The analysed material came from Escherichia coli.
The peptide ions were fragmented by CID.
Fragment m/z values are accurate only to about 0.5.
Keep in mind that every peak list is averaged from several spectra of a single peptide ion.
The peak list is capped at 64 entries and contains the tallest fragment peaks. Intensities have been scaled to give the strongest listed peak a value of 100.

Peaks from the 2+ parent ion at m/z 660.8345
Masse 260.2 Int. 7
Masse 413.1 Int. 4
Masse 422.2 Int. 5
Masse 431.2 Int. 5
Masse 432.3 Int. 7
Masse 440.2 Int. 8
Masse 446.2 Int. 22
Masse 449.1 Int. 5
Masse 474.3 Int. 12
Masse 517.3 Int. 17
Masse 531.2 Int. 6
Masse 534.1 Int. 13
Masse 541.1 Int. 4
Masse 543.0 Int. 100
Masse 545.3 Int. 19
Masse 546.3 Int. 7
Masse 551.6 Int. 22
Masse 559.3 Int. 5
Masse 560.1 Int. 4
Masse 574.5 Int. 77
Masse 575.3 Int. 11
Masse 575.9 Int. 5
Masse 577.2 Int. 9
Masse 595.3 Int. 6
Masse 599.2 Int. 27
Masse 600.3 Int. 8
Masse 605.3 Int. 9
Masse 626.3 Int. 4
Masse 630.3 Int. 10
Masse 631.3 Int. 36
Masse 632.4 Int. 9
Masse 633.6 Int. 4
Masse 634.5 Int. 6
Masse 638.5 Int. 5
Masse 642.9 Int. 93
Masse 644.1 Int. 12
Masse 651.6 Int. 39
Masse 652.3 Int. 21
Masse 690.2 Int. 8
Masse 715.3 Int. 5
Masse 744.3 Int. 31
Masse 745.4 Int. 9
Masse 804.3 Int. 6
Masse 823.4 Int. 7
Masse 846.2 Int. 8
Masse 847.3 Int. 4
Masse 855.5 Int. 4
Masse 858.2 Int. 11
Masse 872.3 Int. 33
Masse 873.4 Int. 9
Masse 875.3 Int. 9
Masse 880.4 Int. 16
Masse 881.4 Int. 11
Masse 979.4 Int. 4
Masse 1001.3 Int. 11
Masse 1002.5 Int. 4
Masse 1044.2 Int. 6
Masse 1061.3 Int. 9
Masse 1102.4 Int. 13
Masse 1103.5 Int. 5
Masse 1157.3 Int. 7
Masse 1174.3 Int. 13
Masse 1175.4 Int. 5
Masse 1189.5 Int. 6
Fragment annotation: y2 at 260.2, b4-H2O at 431.2, y3 at 446.2, b4 at 449.1, y4 at 517.3, y9++ at 551.6, b5 at 577.2, y10++ at 595.3, y5 at 631.3, y5 isotope at 632.4, precursor-H2O++ at 651.6, b6 at 690.2, y6 at 744.3, y6 isotope at 745.4, b7 at 804.3, b8-NH3 at 858.2, y7 at 872.3, y7 isotope at 873.4, b8 at 875.3, y8 at 1001.3, b9-NH3 at 1044.2, b9 at 1061.3, y9 at 1102.4, y9 isotope at 1103.5, b10-NH3 at 1157.3, b10 at 1174.3, b10 isotope at 1175.4, y10 at 1189.5
Peptide matches:
- MSTEQLNAWIK (0.99)
Mods: none; Matched intensity: 40%; Cleavages seen: 10 of 10; Protein: Thiosulfate sulfurtransferase YnjE (ynjE, P78067); Protein positions: 79-89; Protein's organism: Escherichia coli; Residues whose order the peaks leave open: none